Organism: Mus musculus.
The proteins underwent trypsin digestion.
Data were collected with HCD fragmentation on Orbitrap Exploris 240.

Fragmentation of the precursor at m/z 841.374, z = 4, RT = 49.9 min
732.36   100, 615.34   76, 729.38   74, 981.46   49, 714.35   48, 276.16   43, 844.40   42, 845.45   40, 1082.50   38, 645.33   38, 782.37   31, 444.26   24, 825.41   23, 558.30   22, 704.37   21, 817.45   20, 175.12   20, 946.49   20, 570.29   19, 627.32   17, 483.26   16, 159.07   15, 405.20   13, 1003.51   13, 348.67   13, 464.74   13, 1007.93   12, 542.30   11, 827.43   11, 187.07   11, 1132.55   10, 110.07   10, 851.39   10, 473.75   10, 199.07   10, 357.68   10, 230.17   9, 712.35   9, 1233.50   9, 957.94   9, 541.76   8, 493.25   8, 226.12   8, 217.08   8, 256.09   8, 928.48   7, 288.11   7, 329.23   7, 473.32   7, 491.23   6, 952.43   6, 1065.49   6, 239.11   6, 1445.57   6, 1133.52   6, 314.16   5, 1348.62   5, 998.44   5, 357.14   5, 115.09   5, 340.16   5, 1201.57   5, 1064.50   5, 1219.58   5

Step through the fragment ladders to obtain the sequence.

In neutral form, the 4+ precursor at m/z 841.374 has a mass of 3361.467 Da.

The y ladder begins at 19.018 (water plus a proton) and is read from the C-terminus:
y1 175.12: +156.10 = R
y2 276.16: +101.04 = T
y3 405.20: +129.04 = E
y5 615.34: +210.14 = perhaps L/I + P (order unknown)
y6 729.38: +114.04 = N
y7 844.40: +115.02 = D
y8 981.46: +137.06 = H
y9 1082.50: +101.04 = T
y10 1233.50: +151.00 = C(+47.98)
y12 1445.57: +212.07 = perhaps D + P (order unknown)
MH+ - last y ion: 1916.90 = a gap, left open

b ladder, starting at 1.007 for a proton, read from the N-terminus:
b1 329.23: +328.22 = V with the terminal +229.16
b2 444.26: +115.03 = D
b3 558.30: +114.04 = N
b4 645.33: +87.03 = S
b5 732.36: +87.03 = S
b6 845.45: +113.09 = L/I
b7 946.49: +101.04 = T
b8 1003.51: +57.02 = G
b9 1132.55: +129.04 = E
b10 1219.58: +87.03 = S
b11 1348.62: +129.04 = E

The complement of y 1445.57 lies 569.29 from b 1348.62: a gap, left open

Sequence with mass gaps: [TMT6plex]-VDNSSLTGESE(569.29 Da)(212.07 Da)C[Trioxidation]THDN(210.14 Da)ETR. Mass does not tell L from I, so L stands for either.

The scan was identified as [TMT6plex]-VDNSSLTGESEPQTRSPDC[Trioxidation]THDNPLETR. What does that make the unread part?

569.29: PQTRS, 569.292 by calculation
212.07: PD, 212.080 by calculation
210.14: PL, 210.137 by calculation
Whole peptide: calculated 3361.517 Da, measured 3361.467.

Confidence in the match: 0.90
Assigned peaks:
mz,ion
110.07,immonium H
159.07,int(TG)
175.12,y1+
187.07,int(GE)
199.07,int(ES-H2O)
217.08,int(ES)
226.12,int(PQ)
230.17,cleaved tag
239.11,int(TH)
276.16,y2+
288.11,int(TGE)
329.23,b1+
405.20,y3+
444.26,b2+
483.26,int(PQTR)
491.23,y8++
541.76,y9++
558.30,b3+
570.29,int(PQTRS)
615.34,y5+
627.32,b4-H2O+
645.33,b4+
704.37,a5+
712.35,y6-NH3+
714.35,b5-H2O+
729.38,y6+
732.36,b5+
817.45,a6+
827.43,b6-H2O+
844.40,y7+
845.45,b6+
928.48,b7-H2O+
946.49,b7+
981.46,y8+
1003.51,b8+
1007.93,y17++
1064.50,y9-H2O+
1065.49,b18++
1082.50,y9+
1132.55,b9+
1201.57,b10-H2O+
1219.58,b10+
1233.50,y10+
1348.62,b11+
1445.57,y12+